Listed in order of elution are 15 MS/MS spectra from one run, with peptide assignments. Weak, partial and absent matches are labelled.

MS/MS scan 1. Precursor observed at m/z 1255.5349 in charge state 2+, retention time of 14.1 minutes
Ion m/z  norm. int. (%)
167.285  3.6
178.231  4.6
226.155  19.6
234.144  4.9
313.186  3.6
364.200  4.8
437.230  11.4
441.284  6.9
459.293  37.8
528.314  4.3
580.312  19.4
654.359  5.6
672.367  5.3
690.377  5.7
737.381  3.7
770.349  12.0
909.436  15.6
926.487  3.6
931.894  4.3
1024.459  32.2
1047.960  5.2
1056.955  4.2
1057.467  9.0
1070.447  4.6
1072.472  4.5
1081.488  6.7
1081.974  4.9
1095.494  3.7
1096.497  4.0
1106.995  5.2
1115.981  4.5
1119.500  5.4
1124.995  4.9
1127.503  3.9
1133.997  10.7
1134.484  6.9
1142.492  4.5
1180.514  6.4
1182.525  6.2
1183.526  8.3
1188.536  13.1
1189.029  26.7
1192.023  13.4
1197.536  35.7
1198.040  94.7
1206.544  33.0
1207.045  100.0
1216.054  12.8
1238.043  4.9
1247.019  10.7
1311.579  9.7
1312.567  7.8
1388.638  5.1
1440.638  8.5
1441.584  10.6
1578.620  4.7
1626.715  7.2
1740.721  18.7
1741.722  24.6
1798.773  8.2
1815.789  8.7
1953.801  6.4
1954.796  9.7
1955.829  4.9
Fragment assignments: 234.144 y2, 313.186 SPK internal, 437.230 b3, 441.284 y4-18, 459.293 y4, 528.314 y5-18, 672.367 y7-98, 737.381 b6, 770.349 y7, 909.436 b8, 1024.459 b9, 1056.955 y21-98(2+), 1070.447 y10, 1095.494 b10, 1096.497 b10 13C, 1182.525 b11, 1183.526 b11 13C, 1206.544 precursor-98(2+), 1247.019 precursor-17(2+), 1311.579 b12, 1388.638 y14-98, 1440.638 b13, 1740.721 b16, 1741.722 b16 13C, 1953.801 b19-98, 1954.796 b19-98 13C
Proposed peptide: WLHSGRGDDASEEGQN(deam)GS(ph)SPKSK
Probability: 0.90
PTMs: deamidation on N16 and phosphorylation on S18
Elemental formula: C99H153N32O43P
Theoretical neutral mass: 2509.0507 Da
Mass error: +1.8 ppm
Cleavages seen: 11 of 22
Species: Mus musculus
Observed mass: 2509.055 Da

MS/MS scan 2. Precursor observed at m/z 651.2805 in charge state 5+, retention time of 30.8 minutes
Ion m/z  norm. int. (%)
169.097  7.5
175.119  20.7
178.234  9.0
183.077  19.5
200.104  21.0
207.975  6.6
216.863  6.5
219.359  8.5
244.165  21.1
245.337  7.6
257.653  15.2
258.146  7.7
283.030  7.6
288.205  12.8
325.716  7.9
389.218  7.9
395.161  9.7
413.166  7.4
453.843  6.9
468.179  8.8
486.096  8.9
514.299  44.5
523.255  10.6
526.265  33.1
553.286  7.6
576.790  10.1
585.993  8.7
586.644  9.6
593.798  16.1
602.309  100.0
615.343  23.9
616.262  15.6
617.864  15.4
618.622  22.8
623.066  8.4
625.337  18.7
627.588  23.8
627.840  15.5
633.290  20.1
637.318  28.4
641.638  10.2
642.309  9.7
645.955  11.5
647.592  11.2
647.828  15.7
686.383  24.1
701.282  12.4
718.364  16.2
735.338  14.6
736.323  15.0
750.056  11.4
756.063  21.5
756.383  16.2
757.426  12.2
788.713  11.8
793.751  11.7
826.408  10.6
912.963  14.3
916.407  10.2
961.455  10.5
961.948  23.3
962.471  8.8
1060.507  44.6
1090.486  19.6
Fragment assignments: 175.119 y1, 183.077 b2-17, 200.104 b2, 257.653 y4(2+), 288.205 y2, 514.299 y4, 615.343 y5, 686.383 y6, 757.426 y7
Proposed peptide: AQPSDNAPEKGNKS(ph)PS(ph)PPPDGS(ph)PAATPEIR
Probability: 0.35
Lower-ranked matches: AQPS(ph)DNAPEKGNKSPS(ph)PPPDGS(ph)PAATPEIR (0.05); AQPS(ph)DNAPEKGNKS(ph)PSPPPDGS(ph)PAATPEIR (0.05); AQPS(ph)DNAPEKGNKS(ph)PS(ph)PPPDGSPAATPEIR (0.05); other (0.50)
Localization is not certain.
Observed mass: 3251.366 Da

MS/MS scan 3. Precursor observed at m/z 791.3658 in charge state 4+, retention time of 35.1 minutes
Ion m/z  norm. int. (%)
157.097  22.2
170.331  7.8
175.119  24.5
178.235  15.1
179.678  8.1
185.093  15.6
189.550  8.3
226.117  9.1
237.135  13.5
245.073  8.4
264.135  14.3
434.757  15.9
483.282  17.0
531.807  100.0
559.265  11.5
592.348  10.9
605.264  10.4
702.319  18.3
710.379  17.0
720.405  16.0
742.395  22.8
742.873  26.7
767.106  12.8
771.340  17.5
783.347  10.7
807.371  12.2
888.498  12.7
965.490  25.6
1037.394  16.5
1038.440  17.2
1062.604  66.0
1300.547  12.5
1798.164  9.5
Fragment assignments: 157.097 a2, 175.119 y1, 185.093 b2, 264.135 b3-18, 434.757 y7(2+), 483.282 y8(2+), 531.807 y9(2+), 605.264 PSAHPD internal, 965.490 y18-98(2+), 1062.604 y9, 1300.547 b14-98
Proposed peptide: SPPGHGAADSC(cam)PPS(ph)PPSAHPDPPPPTELRR isolated at M+1
Probability: 0.60
Lower-ranked matches: SPPGHGAADSC(cam)PPSPPS(ph)AHPDPPPPTELRR isolated at M+1 (0.20); SPPGHGAADS(ph)C(cam)PPSPPSAHPDPPPPTELRR isolated at M+1 (0.05); other (0.15)
Localization is not certain.
Species: Mus musculus
Observed mass: 3161.434 Da (M+1 peak)

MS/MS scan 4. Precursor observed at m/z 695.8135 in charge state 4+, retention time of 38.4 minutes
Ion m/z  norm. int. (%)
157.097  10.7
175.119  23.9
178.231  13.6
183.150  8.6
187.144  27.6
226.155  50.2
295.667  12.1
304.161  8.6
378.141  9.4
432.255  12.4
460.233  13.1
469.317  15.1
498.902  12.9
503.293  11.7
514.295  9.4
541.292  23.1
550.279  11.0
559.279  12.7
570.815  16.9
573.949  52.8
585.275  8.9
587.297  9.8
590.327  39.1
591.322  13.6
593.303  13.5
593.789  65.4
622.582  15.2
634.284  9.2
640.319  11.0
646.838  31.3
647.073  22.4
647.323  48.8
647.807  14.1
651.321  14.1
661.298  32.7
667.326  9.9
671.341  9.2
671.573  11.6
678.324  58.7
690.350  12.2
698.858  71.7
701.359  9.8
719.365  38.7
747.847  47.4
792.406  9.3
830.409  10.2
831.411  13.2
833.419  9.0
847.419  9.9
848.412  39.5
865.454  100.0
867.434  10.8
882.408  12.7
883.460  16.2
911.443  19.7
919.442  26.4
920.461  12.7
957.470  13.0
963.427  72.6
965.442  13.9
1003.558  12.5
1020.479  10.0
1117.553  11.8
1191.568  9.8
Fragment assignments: 175.119 y1, 187.144 a2, 226.155 PK internal, 295.667 y5(2+), 304.161 y2, 378.141 PLS(ph) internal, 432.255 y3, 460.233 y8(2+), 498.902 y13(3+), 503.293 y4, 550.279 y10-18(2+), 559.279 y10(2+), 573.949 y15(3+), 590.327 y5, 593.789 y11-98(2+), 698.858 y13-98(2+), 701.359 y6-18, 719.365 y6, 747.847 y13(2+), 830.409 y7-18, 848.412 y7, 882.408 b15-98(2+), 919.442 y8, 963.427 b8-98, 1117.553 y10
Proposed peptide: TLQRS(ph)LS(ph)DPKPLS(ph)PTAEESAKER
Probability: 0.40
Lower-ranked matches: T(ph)LQRSLS(ph)DPKPLS(ph)PTAEESAKER (0.35); T(ph)LQRS(ph)LSDPKPLS(ph)PTAEESAKER (0.20)
Localization is not certain.
Species: Mus musculus
Observed mass: 2779.225 Da

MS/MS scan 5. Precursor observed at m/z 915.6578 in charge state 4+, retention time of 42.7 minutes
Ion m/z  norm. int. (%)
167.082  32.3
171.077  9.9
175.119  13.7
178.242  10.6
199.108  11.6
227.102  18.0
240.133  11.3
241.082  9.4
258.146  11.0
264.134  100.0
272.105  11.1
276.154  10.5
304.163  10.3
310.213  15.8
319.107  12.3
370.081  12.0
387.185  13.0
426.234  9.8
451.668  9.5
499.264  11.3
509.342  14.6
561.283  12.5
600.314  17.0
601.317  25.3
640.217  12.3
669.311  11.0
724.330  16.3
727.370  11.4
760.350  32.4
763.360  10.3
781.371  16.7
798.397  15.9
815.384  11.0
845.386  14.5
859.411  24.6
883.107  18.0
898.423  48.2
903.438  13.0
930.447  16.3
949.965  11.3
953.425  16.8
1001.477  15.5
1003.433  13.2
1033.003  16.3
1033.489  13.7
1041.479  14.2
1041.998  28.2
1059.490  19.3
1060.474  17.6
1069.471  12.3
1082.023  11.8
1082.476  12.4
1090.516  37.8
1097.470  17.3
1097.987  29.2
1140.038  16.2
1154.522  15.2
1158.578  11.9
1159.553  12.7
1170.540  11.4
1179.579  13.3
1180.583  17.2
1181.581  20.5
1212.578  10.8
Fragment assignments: 426.234 b9-98(2+), 499.264 y5, 509.342 b5, 600.314 y6, 601.317 y6 13C, 760.350 y7, 845.386 b8-17, 859.411 y8, 930.447 y9, 1041.479 y10-18, 1059.490 y10, 1158.578 y11, 1212.578 y12-17
Proposed peptide: KAPLVAS(ph)DSSSSGGSDSEDDEKAAGAVEAVC(cam)TGHTGK isolated at M+2
Probability: 0.35
Lower-ranked matches: KAPLVASDS(ph)SSSGGSDSEDDEKAAGAVEAVC(cam)TGHTGK isolated at M+2 (0.30); KAPLVASDSS(ph)SSGGSDSEDDEKAAGAVEAVC(cam)TGHTGK isolated at M+2 (0.05); KAPLVASDSSS(ph)SGGSDSEDDEKAAGAVEAVC(cam)TGHTGK isolated at M+2 (0.05); other (0.25)
Localization is not certain.
Observed mass: 3658.602 Da (M+2 peak)

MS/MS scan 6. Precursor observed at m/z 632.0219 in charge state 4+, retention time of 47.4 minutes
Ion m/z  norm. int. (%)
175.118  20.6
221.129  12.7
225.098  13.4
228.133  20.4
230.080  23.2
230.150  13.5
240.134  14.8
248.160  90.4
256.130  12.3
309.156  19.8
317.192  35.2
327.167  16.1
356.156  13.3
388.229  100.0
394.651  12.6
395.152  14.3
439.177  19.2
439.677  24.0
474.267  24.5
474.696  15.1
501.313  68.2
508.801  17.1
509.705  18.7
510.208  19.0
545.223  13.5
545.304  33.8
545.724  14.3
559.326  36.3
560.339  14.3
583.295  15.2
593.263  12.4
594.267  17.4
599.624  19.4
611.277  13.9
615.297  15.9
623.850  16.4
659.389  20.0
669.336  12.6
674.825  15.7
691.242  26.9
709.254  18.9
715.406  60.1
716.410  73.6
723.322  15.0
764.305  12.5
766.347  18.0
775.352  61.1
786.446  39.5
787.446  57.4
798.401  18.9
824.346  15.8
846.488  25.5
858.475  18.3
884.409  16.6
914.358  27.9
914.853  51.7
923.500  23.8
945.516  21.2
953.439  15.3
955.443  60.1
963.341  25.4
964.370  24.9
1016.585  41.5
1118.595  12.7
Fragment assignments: 175.118 y1, 317.192 y3, 388.229 y4, 501.313 y5, 510.208 b10(2+), 545.223 b6-18, 715.406 y7, 914.358 b18-98(2+), 914.853 b18-98(2+) 13C, 963.341 b18(2+)
Proposed peptide: SASTESGFHN(deam)HTDT(ph)AEGDVLAAAR
Probability: 0.70
Lower-ranked matches: S(ph)ASTESGFHNHTDTAEGDVLAAAR isolated at M+1 (0.05); other (0.25)
Observed mass: 2524.058 Da

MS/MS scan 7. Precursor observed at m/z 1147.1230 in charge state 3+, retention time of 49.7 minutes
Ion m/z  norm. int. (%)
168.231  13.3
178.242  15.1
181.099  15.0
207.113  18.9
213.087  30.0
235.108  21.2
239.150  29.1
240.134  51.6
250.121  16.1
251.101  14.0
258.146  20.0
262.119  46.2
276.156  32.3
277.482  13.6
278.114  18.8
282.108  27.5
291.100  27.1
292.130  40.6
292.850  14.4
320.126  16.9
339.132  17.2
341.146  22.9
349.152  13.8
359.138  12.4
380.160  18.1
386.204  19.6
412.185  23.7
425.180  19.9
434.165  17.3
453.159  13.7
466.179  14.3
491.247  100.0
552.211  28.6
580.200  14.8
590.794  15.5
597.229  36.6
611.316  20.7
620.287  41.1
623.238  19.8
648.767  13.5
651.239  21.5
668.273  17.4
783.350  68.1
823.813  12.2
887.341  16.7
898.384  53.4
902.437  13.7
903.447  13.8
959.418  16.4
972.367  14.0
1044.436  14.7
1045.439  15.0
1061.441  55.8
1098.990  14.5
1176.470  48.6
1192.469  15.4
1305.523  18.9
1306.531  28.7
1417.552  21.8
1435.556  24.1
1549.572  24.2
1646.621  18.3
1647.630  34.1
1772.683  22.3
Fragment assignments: 207.113 YA-28 internal, 213.087 PD internal, 235.108 YA internal, 250.121 NY-28 internal, 258.146 y2-18, 262.119 FN internal, 276.156 y2, 278.114 NY internal, 292.130 a3, 320.126 b3, 341.146 PEN internal, 349.152 NYA internal, 386.204 y3-18, 412.185 PENA internal, 425.180 FNY internal, 434.165 b4, 491.247 y4, 580.200 b5-17, 597.229 b5, 620.287 y5, 648.767 b11-17(2+), 651.239 b6-17, 668.273 b6, 783.350 y6, 823.813 y13(2+), 898.384 y7, 1044.436 y8-17, 1045.439 y8-17 13C, 1061.441 y8, 1176.470 y9, 1305.523 y10, 1306.531 y10 13C, 1417.552 y11-17, 1549.572 y12, 1646.621 y13, 1647.630 y13 13C, 1772.683 y15-98
Proposed peptide: GDFNYAYQKPENAAGS(ph)PDEEDYDYESQEK
Probability: 0.95
PTMs: phosphorylation on S16
Elemental formula: C145H200N35O61P
Theoretical neutral mass: 3438.3362 Da
Mass error: +3.2 ppm
Cleavages seen: 14 of 28
Species: Mus musculus
Observed mass: 3438.347 Da

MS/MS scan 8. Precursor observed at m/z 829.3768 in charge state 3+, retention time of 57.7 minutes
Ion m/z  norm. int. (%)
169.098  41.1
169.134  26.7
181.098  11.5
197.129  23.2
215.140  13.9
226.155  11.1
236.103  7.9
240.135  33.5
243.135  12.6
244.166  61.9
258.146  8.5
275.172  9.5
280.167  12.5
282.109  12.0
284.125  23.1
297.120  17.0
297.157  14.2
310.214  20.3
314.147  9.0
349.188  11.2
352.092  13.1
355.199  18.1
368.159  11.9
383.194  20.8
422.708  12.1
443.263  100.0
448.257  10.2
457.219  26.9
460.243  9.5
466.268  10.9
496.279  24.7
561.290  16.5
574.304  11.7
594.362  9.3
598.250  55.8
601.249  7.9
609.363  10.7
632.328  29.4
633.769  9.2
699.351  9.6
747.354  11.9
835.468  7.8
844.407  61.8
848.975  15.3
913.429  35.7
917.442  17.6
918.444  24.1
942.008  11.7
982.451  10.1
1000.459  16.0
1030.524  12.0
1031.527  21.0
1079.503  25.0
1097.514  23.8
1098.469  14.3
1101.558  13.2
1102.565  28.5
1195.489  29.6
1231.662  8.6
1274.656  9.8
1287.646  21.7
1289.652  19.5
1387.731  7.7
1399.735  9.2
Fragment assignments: -
Proposed peptide: not identified
Observed mass: 2485.109 Da

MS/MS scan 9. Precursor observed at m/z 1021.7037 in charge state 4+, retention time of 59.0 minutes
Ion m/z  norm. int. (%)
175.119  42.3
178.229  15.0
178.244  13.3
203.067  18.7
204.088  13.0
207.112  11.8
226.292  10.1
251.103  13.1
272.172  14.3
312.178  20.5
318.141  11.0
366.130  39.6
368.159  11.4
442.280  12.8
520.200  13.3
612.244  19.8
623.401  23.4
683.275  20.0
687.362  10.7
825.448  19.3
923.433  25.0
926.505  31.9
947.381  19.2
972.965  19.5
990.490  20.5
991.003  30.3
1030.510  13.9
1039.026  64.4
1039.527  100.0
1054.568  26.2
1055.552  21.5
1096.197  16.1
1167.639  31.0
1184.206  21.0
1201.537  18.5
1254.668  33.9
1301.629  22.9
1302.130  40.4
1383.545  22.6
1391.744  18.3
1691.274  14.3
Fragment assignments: 175.119 y1, 203.067 b2, 251.103 YS internal, 312.178 y2, 366.130 b3, 520.200 b5-18, 612.244 b11-17(2+), 623.401 y5, 683.275 b6-18, 687.362 y12-18(2+), 825.448 y7, 926.505 y8, 990.490 y18(2+), 1030.510 y19-17(2+), 1039.026 y19(2+), 1039.527 y19(2+) 13C, 1054.568 y9, 1167.639 y10, 1254.668 y11, 1301.629 y25-98(2+), 1302.130 y25-98(2+) 13C, 1391.744 y12, 1691.274 y32(2+)
Proposed peptide: SDYATYSNSNHAAPSSNAS(ph)PPEGFASHSLQTSDVVIHR isolated at M+2
Probability: 0.35
Lower-ranked matches: SDYATYSNSNHAAPS(ph)SNASPPEGFASHSLQTSDVVIHR isolated at M+2 (0.15); SDYATYSNSNHAAPSS(ph)NASPPEGFASHSLQTSDVVIHR isolated at M+2 (0.10); SDYATYS(ph)N(deam)SNHAAPSSNASPPEGFASHSLQTSDVVIHR isolated at M+1 (0.10); other (0.30)
Observed mass: 4082.786 Da (M+2 peak)

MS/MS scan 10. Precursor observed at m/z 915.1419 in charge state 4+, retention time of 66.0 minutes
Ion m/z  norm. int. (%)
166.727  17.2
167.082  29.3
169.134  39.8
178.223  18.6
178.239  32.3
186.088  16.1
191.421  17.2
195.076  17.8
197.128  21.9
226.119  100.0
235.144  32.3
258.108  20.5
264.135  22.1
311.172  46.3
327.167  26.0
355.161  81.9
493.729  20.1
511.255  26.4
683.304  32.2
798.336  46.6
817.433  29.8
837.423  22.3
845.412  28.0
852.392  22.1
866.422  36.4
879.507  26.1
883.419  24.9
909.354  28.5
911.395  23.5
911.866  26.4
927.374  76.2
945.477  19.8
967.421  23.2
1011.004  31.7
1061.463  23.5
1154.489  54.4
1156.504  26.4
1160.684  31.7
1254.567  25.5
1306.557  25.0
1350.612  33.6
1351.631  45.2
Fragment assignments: 235.144 a2, 311.172 PVN internal, 355.161 PQE internal, 511.255 y4, 683.304 y6, 798.336 y7, 909.354 y8-18, 927.374 y8, 1154.489 y10, 1350.612 y12
Proposed peptide: YVS(ph)SDGTEKEEVTMQGMPQEPVNIEDGDNYSK isolated at M+1
Probability: 0.20
Lower-ranked matches: YVSS(ph)DGTEKEEVTMQGMPQEPVNIEDGDNYSK isolated at M+1 (0.20); YVSSDGT(ph)EKEEVTMQGMPQEPVNIEDGDNYSK isolated at M+1 (0.10); YVSSDGTEKEEVT(ph)MQGMPQEPVNIEDGDNYSK isolated at M+1 (0.10); other (0.40)
Localization is not certain.
Observed mass: 3656.538 Da (M+1 peak)

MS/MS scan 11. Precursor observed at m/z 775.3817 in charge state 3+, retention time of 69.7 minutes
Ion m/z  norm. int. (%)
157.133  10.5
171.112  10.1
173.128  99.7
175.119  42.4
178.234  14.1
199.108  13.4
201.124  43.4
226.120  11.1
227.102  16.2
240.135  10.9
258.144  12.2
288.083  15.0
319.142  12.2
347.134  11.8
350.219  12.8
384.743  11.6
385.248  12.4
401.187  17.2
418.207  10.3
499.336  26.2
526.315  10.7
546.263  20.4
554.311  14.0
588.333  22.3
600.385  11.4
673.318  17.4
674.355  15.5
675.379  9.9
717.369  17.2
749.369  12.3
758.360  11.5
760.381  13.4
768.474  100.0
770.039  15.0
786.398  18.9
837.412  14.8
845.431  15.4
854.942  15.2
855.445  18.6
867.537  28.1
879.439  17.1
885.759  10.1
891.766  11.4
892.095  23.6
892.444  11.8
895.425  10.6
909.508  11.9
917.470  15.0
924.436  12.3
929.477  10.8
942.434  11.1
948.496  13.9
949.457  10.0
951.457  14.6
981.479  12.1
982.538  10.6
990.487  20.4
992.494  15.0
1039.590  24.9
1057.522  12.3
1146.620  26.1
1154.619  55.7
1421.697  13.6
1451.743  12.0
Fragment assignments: 171.112 GI internal, 173.128 a2, 175.119 y1, 199.108 TP internal, 201.124 b2, 240.135 SGI-18 internal, 258.144 SGI internal, 288.083 N(deam)GD internal, 384.743 y7(2+), 401.187 b4-98, 499.336 y4, 600.385 y5, 768.474 y7, 854.942 y17-18(2+), 855.445 y17-17(2+), 867.537 y8, 1039.590 y10, 1154.619 y11, 1451.743 y14-18
Proposed peptide: SLMS(ph)VSGIESVN(deam)GDVPATPVKR
Probability: 0.90
PTMs: phosphorylation on S4 and deamidation on N12
Elemental formula: C95H163N26O37PS
Theoretical neutral mass: 2323.1131 Da
Mass error: +4.4 ppm
Cleavages seen: 8 of 21
Species: Mus musculus
Observed mass: 2323.123 Da

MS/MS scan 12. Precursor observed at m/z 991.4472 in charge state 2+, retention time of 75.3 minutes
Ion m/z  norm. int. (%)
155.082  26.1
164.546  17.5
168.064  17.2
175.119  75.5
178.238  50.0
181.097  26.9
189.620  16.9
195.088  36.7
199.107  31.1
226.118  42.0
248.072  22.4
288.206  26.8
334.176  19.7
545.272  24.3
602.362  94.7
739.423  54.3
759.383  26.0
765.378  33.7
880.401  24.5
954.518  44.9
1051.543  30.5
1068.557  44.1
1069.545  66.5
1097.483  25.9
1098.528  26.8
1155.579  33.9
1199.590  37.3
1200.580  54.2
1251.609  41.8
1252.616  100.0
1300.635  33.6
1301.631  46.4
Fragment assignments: 175.119 y1, 288.206 y2, 602.362 y5, 739.423 y6, 954.518 y8, 1051.543 y9-17, 1068.557 y9, 1199.590 y10, 1300.635 y11, 1301.631 y11 13C
Proposed peptide: MNS(ph)PTATMNNTHSNILR
Probability: 0.70
Lower-ranked matches: MNSPT(ph)ATMNNTHSNILR (0.15)
Localization is not certain.
Species: Mus musculus
Observed mass: 1980.880 Da

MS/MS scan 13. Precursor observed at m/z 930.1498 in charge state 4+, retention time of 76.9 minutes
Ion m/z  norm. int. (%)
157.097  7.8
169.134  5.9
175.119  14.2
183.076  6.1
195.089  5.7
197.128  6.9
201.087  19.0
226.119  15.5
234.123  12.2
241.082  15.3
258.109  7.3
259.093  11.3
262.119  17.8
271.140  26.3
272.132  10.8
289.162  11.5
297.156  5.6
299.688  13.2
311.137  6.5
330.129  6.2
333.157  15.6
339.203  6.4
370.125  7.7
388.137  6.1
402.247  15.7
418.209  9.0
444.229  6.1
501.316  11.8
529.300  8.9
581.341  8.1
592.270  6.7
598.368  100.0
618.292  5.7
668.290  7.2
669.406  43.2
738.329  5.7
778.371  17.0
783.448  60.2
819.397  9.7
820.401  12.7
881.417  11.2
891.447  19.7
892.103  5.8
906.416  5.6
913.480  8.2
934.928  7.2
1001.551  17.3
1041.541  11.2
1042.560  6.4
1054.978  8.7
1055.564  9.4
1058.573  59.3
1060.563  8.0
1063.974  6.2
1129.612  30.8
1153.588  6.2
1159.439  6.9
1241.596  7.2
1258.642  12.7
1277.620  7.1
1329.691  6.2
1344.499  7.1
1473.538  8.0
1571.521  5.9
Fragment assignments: 157.097 b2, 169.134 PV-28 internal, 175.119 y1, 183.076 AE-18 internal, 197.128 PV internal, 201.087 AE internal, 234.123 NF-28 internal, 241.082 EE-18 internal, 258.109 EAG internal, 259.093 EE internal, 262.119 NF internal, 271.140 b3, 272.132 y2-17, 289.162 y2, 299.688 y5(2+), 330.129 AEE internal, 333.157 NFA internal, 370.125 EEE-18 internal, 388.137 EEE internal, 402.247 y3, 418.209 b4, 501.316 y4, 581.341 y5-17, 598.368 y5, 618.292 b6, 669.406 y6, 783.448 y7, 913.480 y8-17, 1001.551 y9, 1041.541 y10-17, 1058.573 y10, 1129.612 y11, 1159.439 b20(2+), 1258.642 y12, 1329.691 y13
Proposed peptide: GVNFAEEPMRSDS(ph)EN(deam)GEEEEAAEAGAFNAPVINR
Probability: 0.70
Lower-ranked matches: GVNFAEEPMRSDS(ph)ENGEEEEAAEAGAFNAPVINR isolated at M+1 (0.10); GVNFAEEPMRS(ph)DSENGEEEEAAEAGAFNAPVINR isolated at M+1 (0.10)
Species: Mus musculus
Observed mass: 3716.570 Da

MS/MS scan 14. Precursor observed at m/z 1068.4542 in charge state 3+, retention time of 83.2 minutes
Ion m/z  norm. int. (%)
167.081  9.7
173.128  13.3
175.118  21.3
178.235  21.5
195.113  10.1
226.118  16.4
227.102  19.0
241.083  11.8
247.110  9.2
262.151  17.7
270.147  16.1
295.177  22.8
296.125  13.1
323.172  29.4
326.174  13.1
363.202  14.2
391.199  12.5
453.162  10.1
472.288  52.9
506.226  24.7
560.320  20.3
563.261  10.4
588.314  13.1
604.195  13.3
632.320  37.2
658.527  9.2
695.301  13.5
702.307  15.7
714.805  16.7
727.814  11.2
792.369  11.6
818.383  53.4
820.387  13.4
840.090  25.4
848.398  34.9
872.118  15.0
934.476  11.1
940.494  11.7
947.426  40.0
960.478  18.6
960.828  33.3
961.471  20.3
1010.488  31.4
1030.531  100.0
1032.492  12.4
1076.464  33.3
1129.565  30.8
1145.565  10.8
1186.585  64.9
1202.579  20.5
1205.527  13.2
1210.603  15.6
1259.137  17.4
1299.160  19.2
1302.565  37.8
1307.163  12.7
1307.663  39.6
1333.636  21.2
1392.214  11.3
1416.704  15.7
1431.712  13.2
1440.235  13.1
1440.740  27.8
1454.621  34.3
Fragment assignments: 173.128 a2, 175.118 y1, 262.151 y2, 270.147 b3-98, 453.162 SSDY internal, 472.288 y4, 632.320 y5, 695.301 y12(2+), 818.383 y7, 947.426 y8, 1076.464 y9, 1302.565 y11
Proposed peptide: ISS(ph)ESFSSLSSDYLETSPEEEGEC(cam)PLSR isolated at M+1
Probability: 0.15
Lower-ranked matches: IS(ph)SESFSSLSSDYLETSPEEEGEC(cam)PLSR isolated at M+1 (0.15); ISSES(ph)FSSLSSDYLETSPEEEGEC(cam)PLSR isolated at M+1 (0.15); ISSESFS(ph)SLSSDYLETSPEEEGEC(cam)PLSR isolated at M+1 (0.10); other (0.45)
Localization is not certain.
Observed mass: 3202.341 Da (M+1 peak)

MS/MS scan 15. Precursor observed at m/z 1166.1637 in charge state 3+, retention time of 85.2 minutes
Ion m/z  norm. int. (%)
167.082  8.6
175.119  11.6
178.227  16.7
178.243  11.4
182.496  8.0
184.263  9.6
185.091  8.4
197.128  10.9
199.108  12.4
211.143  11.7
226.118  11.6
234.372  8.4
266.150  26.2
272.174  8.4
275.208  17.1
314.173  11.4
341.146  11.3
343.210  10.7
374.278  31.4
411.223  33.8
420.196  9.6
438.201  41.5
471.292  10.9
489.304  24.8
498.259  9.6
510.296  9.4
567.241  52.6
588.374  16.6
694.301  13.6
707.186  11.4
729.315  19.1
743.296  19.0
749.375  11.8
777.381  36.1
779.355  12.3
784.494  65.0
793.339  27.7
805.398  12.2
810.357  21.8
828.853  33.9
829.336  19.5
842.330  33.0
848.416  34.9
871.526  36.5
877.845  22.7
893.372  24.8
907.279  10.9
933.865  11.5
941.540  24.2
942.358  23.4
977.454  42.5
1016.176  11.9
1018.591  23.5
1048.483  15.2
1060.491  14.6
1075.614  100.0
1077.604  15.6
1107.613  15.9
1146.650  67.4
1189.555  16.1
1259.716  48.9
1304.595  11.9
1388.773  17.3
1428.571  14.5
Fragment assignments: 226.118 PAG internal, 266.150 APP internal, 275.208 y2, 314.173 LAE internal, 341.146 PAGD internal, 374.278 y3, 411.223 EPLA internal, 438.201 PPAGD internal, 471.292 y4-18, 489.304 y4, 510.296 PVVDV internal, 567.241 PPAGDE internal, 588.374 y5, 784.494 y7, 871.526 y8, 977.454 y18-98(2+), 1018.591 y9, 1075.614 y10, 1146.650 y11, 1388.773 y13
Proposed peptide: SAPPAGDEPLAET(ph)ES(ph)ES(ph)EAELAGFSPVVDVKK
Probability: 0.40
Lower-ranked matches: S(ph)APPAGDEPLAETES(ph)ES(ph)EAELAGFSPVVDVKK (0.35); S(ph)APPAGDEPLAET(ph)ESES(ph)EAELAGFSPVVDVKK (0.05); S(ph)APPAGDEPLAET(ph)ES(ph)ESEAELAGFSPVVDVKK (0.05); other (0.15)
Localization is not certain.
Species: Mus musculus
Observed mass: 3495.469 Da

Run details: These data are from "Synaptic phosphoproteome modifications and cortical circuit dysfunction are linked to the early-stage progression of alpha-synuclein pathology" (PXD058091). Sample origin: Mus musculus. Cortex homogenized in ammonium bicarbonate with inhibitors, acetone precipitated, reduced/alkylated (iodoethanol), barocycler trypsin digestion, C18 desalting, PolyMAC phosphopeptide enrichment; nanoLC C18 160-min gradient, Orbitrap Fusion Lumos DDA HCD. Sample details: strain: C57; material: sensorimotor cortex homogenate; treatment: monomeric alpha-synuclein (control); time: 3 months post-injection; extract: phosphopeptide enrichment (PolyMAC). Protein cleavage by trypsin. The spectra come from Orbitrap Fusion Lumos, and fragmentation was by HCD.